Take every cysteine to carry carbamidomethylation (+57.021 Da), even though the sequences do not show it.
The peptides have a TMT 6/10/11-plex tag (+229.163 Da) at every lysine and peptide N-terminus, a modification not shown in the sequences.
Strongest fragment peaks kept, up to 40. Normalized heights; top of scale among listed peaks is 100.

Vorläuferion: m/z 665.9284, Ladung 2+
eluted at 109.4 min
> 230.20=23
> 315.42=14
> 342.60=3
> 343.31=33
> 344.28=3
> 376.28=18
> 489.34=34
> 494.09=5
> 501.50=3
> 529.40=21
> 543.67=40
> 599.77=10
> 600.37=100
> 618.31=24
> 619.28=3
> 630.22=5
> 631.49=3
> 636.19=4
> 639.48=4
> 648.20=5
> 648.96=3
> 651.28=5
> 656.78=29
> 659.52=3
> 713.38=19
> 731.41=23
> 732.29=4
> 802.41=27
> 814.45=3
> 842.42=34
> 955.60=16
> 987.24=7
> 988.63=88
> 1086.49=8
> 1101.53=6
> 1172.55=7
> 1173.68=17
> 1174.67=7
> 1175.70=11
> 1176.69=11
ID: IWALELK (50%) / LWAIEIK (50%)
These differ only by I and L, which have the same mass.
Observed mass: 1329.842 Da
Marked peaks for the first candidate: [(376.28, "y1"), (489.34, "y2"), (618.31, "y3"), (731.41, "y4"), (802.41, "y5"), (988.63, "y6"), (343.31, "b1"), (529.40, "b2"), (600.37, "b3"), (713.38, "b4"), (842.42, "b5"), (955.60, "b6"), (315.42, "a1"), (501.50, "a2"), (814.45, "a5"), (656.78, "parent-H2O^2"), (619.28, "y3 M+1"), (732.29, "y4 M+1")]

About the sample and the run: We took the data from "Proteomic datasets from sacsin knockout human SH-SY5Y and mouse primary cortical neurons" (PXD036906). Sample source (organism): Mus musculus. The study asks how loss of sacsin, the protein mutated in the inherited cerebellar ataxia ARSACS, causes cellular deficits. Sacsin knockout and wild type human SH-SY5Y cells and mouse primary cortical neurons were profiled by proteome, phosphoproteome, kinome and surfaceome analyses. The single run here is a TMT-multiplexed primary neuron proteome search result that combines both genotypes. The sample was digested using trypsin. Fragmentation was done with CID. Fragment m/z values are accurate only to about 0.5.